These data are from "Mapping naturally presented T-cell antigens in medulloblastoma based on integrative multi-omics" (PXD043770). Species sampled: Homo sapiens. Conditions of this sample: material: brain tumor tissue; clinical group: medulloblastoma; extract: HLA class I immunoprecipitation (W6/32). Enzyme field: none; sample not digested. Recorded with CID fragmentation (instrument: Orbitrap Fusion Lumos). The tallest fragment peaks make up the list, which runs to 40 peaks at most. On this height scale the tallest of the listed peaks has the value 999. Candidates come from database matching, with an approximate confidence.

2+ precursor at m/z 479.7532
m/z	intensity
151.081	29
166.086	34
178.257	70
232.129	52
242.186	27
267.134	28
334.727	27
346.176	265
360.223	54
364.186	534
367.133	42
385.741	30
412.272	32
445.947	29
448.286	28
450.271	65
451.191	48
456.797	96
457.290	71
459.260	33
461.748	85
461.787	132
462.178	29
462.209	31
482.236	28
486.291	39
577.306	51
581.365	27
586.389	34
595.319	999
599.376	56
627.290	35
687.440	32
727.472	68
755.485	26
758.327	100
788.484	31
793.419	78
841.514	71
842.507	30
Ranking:
1. HSSGILPTF | strong
Molecular formula: C44H67N11O13
Share of listed intensity explained: 57%
Residues whose order the peaks leave open: H1-I5
Explained peaks:
- y1, 166.086
- y2, 267.134
- y3-H2O, 346.176
- y3, 364.186
- y4-H2O, 459.260
- b5, 482.236
- b6-H2O, 577.306
- b6, 595.319
- b8, 793.419